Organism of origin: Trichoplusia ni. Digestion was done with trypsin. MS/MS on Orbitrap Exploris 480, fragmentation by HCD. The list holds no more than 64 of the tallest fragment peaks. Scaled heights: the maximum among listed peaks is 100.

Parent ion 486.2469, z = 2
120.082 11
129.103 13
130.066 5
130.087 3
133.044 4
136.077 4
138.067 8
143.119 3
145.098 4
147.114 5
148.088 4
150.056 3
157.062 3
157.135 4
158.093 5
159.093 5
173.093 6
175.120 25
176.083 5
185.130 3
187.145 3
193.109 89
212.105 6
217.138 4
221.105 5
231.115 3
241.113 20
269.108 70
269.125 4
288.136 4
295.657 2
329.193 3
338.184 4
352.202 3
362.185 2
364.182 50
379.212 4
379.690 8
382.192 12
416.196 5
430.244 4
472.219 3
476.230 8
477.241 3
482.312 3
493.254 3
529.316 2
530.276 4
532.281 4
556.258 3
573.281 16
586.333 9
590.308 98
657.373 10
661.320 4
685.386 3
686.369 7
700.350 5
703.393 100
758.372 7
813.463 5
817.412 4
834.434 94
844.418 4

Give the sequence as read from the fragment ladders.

Precursor (2+) at m/z 486.2469: neutral mass 970.479 Da.

Take water plus a proton (19.018) as the start and read the y series from the C-terminus:
y1 175.120: +156.102 = R
y3 379.212: +204.092 = maybe F + G; order not shown
y4 493.254: +114.042 = N
y5 590.308: +97.054 = P
y6 703.393: +113.085 = L/I
y7 834.434: +131.041 = M
MH+ - last y ion: 137.05 = H

The b series goes from the N-terminus, and its starting value is a proton (1.007):
b2 269.108: +268.101 = maybe H + M; order not shown
b3 382.192: +113.084 = L/I

That gives HMLPN[gap 204.092]R; these steps do not settle the rest. Each L may be isoleucine.

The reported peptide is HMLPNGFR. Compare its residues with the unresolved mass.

- GF: calculated 204.090, observed 204.092
Its calculated mass is 970.481 Da, and the precursor gives 970.479.

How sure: confident
Fragment assignments: y6 (703.393) | y5 (590.308) | y7 (834.434) | b2 (269.108) | b3-H2O (364.182) | y1 (175.120) | a2 (241.113) | y5-NH3 (573.281) | b3 (382.192) | imm(F) (120.082) | y4-NH3 (476.230) | y6-NH3 (686.369) | int. PN (212.105) | y1-NH3 (158.093) | int. PNGF (416.196) | y7-NH3 (817.412) | int. PNG (269.125) | y3 (379.212) | y4 (493.254) | precursor-H2O^2 (477.241) | y6^2 (352.202) | y3-NH3 (362.185) | y5^2 (295.657)